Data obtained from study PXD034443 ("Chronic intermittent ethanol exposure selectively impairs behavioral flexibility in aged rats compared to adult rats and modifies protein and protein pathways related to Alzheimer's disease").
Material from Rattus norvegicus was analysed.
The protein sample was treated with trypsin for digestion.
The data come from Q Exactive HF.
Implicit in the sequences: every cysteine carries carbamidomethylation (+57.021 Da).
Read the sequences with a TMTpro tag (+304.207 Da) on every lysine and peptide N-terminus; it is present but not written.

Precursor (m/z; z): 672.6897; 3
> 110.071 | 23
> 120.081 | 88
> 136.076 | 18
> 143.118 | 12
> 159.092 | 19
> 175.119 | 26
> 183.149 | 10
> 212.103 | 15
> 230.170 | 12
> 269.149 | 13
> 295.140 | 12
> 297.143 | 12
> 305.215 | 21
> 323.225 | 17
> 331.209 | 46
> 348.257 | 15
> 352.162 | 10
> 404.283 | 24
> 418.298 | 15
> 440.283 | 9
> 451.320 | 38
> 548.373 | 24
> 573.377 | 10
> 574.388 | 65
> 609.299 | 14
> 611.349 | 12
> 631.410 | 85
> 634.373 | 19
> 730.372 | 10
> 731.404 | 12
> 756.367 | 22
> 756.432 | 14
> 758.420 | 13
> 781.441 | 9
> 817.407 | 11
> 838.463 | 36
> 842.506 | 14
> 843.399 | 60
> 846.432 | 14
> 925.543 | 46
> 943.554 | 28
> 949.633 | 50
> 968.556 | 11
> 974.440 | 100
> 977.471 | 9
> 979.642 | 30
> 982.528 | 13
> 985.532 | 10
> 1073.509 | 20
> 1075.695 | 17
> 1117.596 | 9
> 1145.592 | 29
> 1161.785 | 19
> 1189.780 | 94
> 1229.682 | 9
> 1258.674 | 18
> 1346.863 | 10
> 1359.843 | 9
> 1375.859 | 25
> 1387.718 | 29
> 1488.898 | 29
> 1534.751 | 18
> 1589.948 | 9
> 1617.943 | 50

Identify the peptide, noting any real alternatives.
{"VAVGPNTVMSFYN[Deamidated]GVR": "confident"}

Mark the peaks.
{"175.119": "y1", "331.209": "y3", "609.299": "y5", "756.367": "y6", "843.399": "y7", "974.440": "y8", "1073.509": "y9", "404.283": "b1", "574.388": "b3", "631.410": "b4", "842.506": "b6", "943.554": "b7", "925.543": "b7-H2O", "212.103": "int. PN", "120.081": "imm(F)", "136.076": "imm(Y)", "305.215": "whole tag"}